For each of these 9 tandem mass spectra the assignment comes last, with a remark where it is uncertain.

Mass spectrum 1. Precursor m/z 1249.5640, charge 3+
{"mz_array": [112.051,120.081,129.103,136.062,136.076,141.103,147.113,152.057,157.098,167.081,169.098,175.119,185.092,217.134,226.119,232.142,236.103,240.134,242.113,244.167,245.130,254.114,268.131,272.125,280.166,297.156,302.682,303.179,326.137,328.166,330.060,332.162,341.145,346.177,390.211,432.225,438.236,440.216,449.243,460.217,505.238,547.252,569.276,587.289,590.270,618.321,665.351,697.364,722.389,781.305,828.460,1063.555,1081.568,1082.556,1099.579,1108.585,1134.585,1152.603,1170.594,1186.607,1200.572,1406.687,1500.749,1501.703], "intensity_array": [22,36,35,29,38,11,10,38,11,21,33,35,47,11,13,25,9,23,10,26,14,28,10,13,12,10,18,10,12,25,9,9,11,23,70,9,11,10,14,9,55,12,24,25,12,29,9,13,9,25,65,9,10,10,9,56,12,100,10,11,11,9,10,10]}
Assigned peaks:
| m/z | ion |
|---|---|
| 120.081 | imm. F |
| 136.076 | imm. Y |
| 175.119 | y(1) |
| 232.142 | y(2) |
| 240.134 | internal PAA |
| 242.113 | b(3)-H3PO4 |
| 254.114 | internal SPS-H2O |
| 272.125 | internal SPS |
| 297.156 | internal PAAG |
| 303.179 | y(3) |
| 328.166 | internal PFT-H2O |
| 332.162 | internal SPF |
| 346.177 | internal PFT |
| 390.211 | y(4) |
| 440.216 | internal PSSPA |
| 449.243 | y(9)-H2O²⁺ |
| 460.217 | internal PAAGY |
| 505.238 | y(5) |
| 547.252 | internal PAAGYS |
| 587.289 | b(6)-H3PO4 |
| 618.321 | y(6) |
| 828.460 | y(8) |
| 1081.568 | y(11)-H2O |
| 1082.556 | y(11)-NH3 |
| 1099.579 | y(11) |
| 1186.607 | y(12) |
| 1406.687 | y(14) |
Suggested sequence: ATS[Phospho]PFTPTSPFSYGGYSPSSPAAGYSPSSPLLDSAGR as its M+2 isotope
Est. probability: 25%
Alternatives: ATSPFT[Phospho]PTSPFSYGGYSPSSPAAGYSPSSPLLDSAGR as its M+2 isotope, 20%; ATSPFTPTS[Phospho]PFSYGGYSPSSPAAGYSPSSPLLDSAGR as its M+2 isotope, 15%; ATSPFTPTSPFSYGGYS[Phospho]PSSPAAGYSPSSPLLDSAGR as its M+2 isotope, 5%; other, 35%

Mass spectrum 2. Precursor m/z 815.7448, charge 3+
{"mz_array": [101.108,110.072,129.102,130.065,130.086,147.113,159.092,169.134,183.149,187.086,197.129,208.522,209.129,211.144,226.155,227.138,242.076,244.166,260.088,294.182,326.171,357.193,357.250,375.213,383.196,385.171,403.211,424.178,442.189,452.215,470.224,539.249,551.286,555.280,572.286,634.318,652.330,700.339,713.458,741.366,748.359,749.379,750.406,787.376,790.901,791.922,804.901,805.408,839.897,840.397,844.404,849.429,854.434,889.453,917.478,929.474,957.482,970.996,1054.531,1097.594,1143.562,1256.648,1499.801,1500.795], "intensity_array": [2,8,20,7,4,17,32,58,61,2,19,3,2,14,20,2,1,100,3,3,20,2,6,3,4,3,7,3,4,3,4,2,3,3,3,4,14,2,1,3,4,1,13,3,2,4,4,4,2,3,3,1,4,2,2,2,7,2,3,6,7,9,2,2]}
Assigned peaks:
| m/z | ion |
|---|---|
| 101.108 | imm. K |
| 110.072 | imm. H |
| 129.102 | y(1)-H2O |
| 130.086 | y(1)-NH3 |
| 147.113 | y(1) |
| 159.092 | imm. W |
| 169.134 | a(2) |
| 183.149 | internal PI-CO |
| 197.129 | b(2) |
| 211.144 | internal PI |
| 226.155 | y(2)-H2O |
| 227.138 | y(2)-NH3 |
| 242.076 | internal DGS-H2O |
| 244.166 | y(2) |
| 260.088 | internal DGS |
| 294.182 | b(3) |
| 326.171 | internal PID |
| 357.193 | internal GLW |
| 357.250 | y(3) |
| 383.196 | internal PIDG |
| 385.171 | internal PTAD |
| 403.211 | internal PPAH |
| 470.224 | internal PIDGS |
| 555.280 | internal PTADGL |
| 750.406 | y(14)²⁺ |
| 791.922 | y(15)-H3PO4²⁺ |
| 970.996 | y(19)-H3PO4²⁺ |
| 1097.594 | y(10) |
| 1499.801 | y(14) |
| 1500.795 | y(14) isotope |
Suggested sequence: PVPIDGSVT[Phospho]PPAHPTADGLWIPK
Est. probability: 90%
PTMs: phosphorylation on T9; Monoisotopic mass: 2444.2141 Da; Intensity explained: 78%; Taxon: Neurospora crassa

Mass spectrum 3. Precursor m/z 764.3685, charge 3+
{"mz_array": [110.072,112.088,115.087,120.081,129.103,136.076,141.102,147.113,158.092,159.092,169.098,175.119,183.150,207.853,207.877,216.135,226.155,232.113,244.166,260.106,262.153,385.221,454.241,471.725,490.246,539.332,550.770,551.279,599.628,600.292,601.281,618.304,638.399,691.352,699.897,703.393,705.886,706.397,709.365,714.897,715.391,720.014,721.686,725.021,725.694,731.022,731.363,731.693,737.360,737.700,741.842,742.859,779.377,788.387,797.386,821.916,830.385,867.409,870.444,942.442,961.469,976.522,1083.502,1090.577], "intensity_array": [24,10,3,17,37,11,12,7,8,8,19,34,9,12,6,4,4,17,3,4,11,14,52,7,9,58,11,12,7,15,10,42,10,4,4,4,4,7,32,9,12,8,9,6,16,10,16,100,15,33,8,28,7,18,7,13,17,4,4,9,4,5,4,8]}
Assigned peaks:
| m/z | ion |
|---|---|
| 110.072 | imm. H |
| 112.088 | imm. R-NH3 |
| 158.092 | y(1)-NH3 |
| 175.119 | y(1) |
| 385.221 | b(3) |
| 454.241 | b(4)-H3PO4 |
| 539.332 | y(5) |
| 638.399 | y(6) |
| 821.916 | y(16)²⁺ |
| 870.444 | y(17)²⁺ |
| 961.469 | b(9)-H3PO4 |
| 976.522 | y(9) |
| 1090.577 | y(10) |
Suggested sequence: RLDS[Phospho]PPPTDAANSNHVPLGPR
Est. probability: 90%
PTMs: phosphorylation on S4; Monoisotopic mass: 2290.0856 Da; Intensity explained: 26%; Taxon: Neurospora crassa; Termini: one end was not made by the enzyme

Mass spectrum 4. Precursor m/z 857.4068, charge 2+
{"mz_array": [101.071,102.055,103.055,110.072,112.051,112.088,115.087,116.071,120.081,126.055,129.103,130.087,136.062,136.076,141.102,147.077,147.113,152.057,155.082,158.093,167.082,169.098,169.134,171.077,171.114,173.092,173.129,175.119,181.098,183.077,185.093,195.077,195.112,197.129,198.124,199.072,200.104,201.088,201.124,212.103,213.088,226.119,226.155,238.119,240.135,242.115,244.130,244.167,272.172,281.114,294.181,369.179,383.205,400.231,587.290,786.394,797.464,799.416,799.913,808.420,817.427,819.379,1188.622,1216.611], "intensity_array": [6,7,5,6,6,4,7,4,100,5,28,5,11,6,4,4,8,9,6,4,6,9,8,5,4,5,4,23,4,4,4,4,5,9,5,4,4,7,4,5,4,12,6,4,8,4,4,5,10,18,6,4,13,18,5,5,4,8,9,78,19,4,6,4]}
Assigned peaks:
| m/z | ion |
|---|---|
| 101.071 | imm. Q |
| 112.088 | imm. R-NH3 |
| 136.076 | imm. Y |
| 158.093 | y(1)-NH3 |
| 171.077 | b(2)-H2O |
| 175.119 | y(1) |
| 242.115 | b(3)-H2O |
| 383.205 | y(3)-NH3 |
| 400.231 | y(3) |
| 587.290 | b(6) |
| 797.464 | y(8) |
| 808.420 | parent-H3PO4²⁺ |
| 819.379 | b(8)-H3PO4 |
| 1216.611 | b(13)-H3PO4 |
Suggested sequence: STAGNRYS[Phospho]AGLGVPQR
Est. probability: 75%
Alternatives: other, 25%

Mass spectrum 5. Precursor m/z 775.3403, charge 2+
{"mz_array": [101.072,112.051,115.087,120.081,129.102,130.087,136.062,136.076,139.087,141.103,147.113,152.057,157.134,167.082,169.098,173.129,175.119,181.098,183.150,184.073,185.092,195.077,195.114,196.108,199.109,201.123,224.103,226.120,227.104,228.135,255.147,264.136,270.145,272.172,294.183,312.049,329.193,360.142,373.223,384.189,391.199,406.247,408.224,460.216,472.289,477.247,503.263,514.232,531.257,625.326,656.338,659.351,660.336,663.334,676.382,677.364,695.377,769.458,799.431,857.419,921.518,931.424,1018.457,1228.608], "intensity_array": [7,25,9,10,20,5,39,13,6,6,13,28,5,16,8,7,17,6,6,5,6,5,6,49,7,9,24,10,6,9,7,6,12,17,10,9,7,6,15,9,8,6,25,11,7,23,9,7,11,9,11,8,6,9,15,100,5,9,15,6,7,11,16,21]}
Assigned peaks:
| m/z | ion |
|---|---|
| 175.119 | y(1) |
| 224.103 | b(3)-H3PO4 |
| 255.147 | y(2)-NH3 |
| 272.172 | y(2) |
| 373.223 | y(3) |
| 656.338 | y(6) |
| 663.334 | y(13)²⁺ |
| 931.424 | y(9) |
| 1018.457 | y(10) |
| 1228.608 | y(12) |
Suggested sequence: GS[Phospho]PPLSGSMPADTPR
Est. probability: 99%
PTMs: phosphorylation on S2; Monoisotopic mass: 1548.6644 Da; Intensity explained: 18%; Taxon: Neurospora crassa; Termini: one end was not made by the enzyme

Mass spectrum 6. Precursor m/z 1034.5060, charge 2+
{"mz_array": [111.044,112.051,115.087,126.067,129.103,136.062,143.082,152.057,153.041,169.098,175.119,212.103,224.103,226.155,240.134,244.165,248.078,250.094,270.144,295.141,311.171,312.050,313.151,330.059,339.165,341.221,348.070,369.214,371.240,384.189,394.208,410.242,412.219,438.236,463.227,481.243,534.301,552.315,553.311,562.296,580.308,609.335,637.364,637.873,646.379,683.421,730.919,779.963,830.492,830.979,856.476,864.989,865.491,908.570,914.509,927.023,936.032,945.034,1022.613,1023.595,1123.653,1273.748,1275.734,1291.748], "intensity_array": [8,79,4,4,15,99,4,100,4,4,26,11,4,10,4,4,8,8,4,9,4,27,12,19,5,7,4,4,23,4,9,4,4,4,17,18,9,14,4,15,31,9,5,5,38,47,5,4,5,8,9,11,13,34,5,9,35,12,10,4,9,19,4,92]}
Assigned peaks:
| m/z | ion |
|---|---|
| 115.087 | a(2) |
| 143.082 | b(2) |
| 175.119 | y(1) |
| 212.103 | b(3)-H3PO4 |
| 270.144 | internal PAT |
| 313.151 | b(4)-H3PO4 |
| 369.214 | internal VPAT |
| 371.240 | y(3) |
| 384.189 | internal PATN |
| 410.242 | internal PKPS |
| 412.219 | b(5)-H3PO4 |
| 481.243 | internal PATNP |
| 609.335 | internal PATNPK |
| 646.379 | y(12)²⁺ |
| 683.421 | y(6) |
| 779.963 | y(15)-H3PO4²⁺ |
| 908.570 | y(8) |
| 1022.613 | y(9) |
| 1123.653 | y(10) |
| 1273.748 | y(12)-H2O |
| 1291.748 | y(12) |
Suggested sequence: AAS[Phospho]TVS[Phospho]VPATNPKPSKPVR as its M+1 isotope
Est. probability: 75%
Alternatives: AAST[Phospho]VS[Phospho]VPATNPKPSKPVR as its M+1 isotope, 20%
Taxon: Neurospora crassa

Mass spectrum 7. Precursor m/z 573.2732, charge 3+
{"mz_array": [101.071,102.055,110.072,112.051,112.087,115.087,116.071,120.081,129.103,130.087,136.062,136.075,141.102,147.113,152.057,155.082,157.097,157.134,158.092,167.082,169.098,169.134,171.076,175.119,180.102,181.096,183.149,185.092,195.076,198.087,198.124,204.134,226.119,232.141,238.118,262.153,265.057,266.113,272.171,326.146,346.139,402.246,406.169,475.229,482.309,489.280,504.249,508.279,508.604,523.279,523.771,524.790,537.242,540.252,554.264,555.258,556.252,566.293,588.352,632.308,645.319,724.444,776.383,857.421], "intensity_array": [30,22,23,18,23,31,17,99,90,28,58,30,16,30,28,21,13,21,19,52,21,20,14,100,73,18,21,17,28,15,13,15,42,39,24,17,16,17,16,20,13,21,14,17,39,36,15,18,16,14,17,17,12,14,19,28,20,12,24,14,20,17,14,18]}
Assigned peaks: nothing assigned
Suggested sequence: unassigned

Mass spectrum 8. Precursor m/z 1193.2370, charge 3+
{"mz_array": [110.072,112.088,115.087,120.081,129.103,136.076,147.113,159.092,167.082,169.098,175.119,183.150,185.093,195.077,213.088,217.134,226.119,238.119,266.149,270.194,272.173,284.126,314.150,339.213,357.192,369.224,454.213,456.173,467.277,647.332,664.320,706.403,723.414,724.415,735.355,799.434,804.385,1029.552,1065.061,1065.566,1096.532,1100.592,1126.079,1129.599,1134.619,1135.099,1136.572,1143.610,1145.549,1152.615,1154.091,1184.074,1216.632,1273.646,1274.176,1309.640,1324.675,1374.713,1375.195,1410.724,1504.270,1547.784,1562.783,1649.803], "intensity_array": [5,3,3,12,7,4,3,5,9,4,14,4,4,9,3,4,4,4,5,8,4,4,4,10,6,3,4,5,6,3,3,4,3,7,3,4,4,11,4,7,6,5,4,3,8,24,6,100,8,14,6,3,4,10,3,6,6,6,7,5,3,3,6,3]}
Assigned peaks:
| m/z | ion |
|---|---|
| 112.088 | imm. R-NH3 |
| 120.081 | imm. F |
| 136.076 | imm. Y |
| 167.082 | internal PS-H2O |
| 169.098 | internal AP |
| 175.119 | y(1) |
| 185.093 | internal PS |
| 238.119 | b(3)-H3PO4 |
| 270.194 | y(2)-H2O |
| 799.434 | y(15)²⁺ |
| 1029.552 | y(19)²⁺ |
| 1065.061 | y(20)²⁺ |
| 1065.566 | y(20)²⁺ isotope |
| 1100.592 | y(21)²⁺ |
| 1143.610 | y(11)-NH3 |
| 1216.632 | y(23)²⁺ |
| 1273.646 | y(24)²⁺ |
| 1374.713 | y(26)²⁺ |
| 1504.270 | y(29)²⁺ |
| 1547.784 | y(30)²⁺ |
Suggested sequence: AS[Phospho]PFSSTATTNTMAAPSYLPRPSAAQAAQAFNIR as its M+1 isotope
Est. probability: 80%
Alternatives: other, 20%

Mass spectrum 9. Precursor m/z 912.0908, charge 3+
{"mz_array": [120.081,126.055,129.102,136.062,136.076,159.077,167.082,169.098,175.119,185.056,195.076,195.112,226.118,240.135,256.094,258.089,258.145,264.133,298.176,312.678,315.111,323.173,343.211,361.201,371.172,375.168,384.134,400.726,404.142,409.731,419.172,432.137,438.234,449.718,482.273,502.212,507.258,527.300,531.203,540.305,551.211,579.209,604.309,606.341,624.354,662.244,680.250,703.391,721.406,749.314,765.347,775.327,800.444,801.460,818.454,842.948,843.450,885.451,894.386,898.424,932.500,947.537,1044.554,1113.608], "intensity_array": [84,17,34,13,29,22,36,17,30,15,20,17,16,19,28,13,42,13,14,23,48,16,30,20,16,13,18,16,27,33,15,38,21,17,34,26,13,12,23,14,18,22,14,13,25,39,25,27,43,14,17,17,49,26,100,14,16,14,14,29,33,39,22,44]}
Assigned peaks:
| m/z | ion |
|---|---|
| 120.081 | imm. F |
| 175.119 | y(1) |
| 185.056 | b(2)-H2O |
| 256.094 | b(3)-H2O |
| 312.678 | y(6)²⁺ |
| 343.211 | y(3) |
| 361.201 | y(7)²⁺ |
| 400.726 | y(8)-H2O²⁺ |
| 409.731 | y(8)²⁺ |
| 438.234 | internal PPTAA |
| 527.300 | y(5) |
| 606.341 | y(6)-H2O |
| 624.354 | y(6) |
| 703.391 | y(7)-H2O |
| 721.406 | y(7) |
| 749.314 | b(8)-H2O |
| 800.444 | y(8)-H2O |
| 818.454 | y(8) |
| 842.948 | y(17)-H3PO4²⁺ |
| 843.450 | y(17)-H3PO4²⁺ isotope |
| 932.500 | y(9) |
Suggested sequence: DSASSFTAPSPPTAAS[Phospho]FVNPPPPSPAR as its M+1 isotope
Est. probability: 60%
Alternatives: DS[Phospho]ASSFTAPSPPTAASFVNPPPPSPAR as its M+1 isotope, 5%; DSASSFTAPSPPT[Phospho]AASFVNPPPPSPAR as its M+1 isotope, 5%; other, 30%

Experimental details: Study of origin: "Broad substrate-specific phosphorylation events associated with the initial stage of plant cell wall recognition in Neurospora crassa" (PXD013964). Derived from Neurospora crassa. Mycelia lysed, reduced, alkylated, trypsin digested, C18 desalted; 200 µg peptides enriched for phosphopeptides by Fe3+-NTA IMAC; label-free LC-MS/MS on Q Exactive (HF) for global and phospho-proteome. Peptides were generated by digestion with trypsin.